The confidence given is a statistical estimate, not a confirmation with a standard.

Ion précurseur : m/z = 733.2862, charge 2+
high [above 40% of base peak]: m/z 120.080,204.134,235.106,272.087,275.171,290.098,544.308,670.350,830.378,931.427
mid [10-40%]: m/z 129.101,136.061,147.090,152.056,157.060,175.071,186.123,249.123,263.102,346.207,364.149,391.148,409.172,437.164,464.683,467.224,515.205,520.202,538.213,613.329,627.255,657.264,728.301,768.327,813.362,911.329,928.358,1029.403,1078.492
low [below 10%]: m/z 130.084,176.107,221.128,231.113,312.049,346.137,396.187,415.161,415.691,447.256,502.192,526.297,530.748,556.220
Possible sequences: {"SSDFTC(cam)GS(ph)PTAAGK": 0.99}
PTMs: carbamidomethylation on C6 and phosphorylation on S8; Chemical formula: C56H89N16O26PS; Intensity explained: 85%; Organism: Homo sapiens; Neutral mass: 1464.558 Da; Peptide ends: one end was not made by the enzyme
Fragment matches: 670.350 is y8-H3PO4, 290.098 is b3, 544.308 is y6, 931.427 is y10-H3PO4, 272.087 is b3-H2O, 830.378 is y9-H3PO4, 275.171 is y3, 204.134 is y2, 120.080 is immonium F, 235.106 is DF-CO internal, 1029.403 is y10, 346.207 is y4, 911.329 is y9-NH3, 768.327 is y8, 157.060 is b2-H2O, 129.101 is y1-H2O, 613.329 is y7-H3PO4, 928.358 is y9, 409.172 is a4, 1078.492 is y11-H3PO4, 175.071 is b2, 538.213 is b5, 249.123 is FT internal, 364.149 is DFT internal, 263.102 is DF internal, 515.205 is y10^2, 520.202 is b5-H2O, 186.123 is y2-H2O, 464.683 is y9^2, 437.164 is b4, 346.137 is DFT-H2O internal, 526.297 is y6-H2O, 447.256 is y5, 221.128 is FT-CO internal, 231.113 is FT-H2O internal, 130.084 is y1-NH3, 415.691 is y9-H3PO4^2

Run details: Species: Homo sapiens. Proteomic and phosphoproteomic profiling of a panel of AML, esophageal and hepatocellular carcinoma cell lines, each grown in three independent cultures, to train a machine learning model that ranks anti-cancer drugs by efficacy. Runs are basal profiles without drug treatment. Conditions of this sample: material: cancer cell line. The peptides come from proteins digested with trypsin. MS instrument: Q Exactive Plus.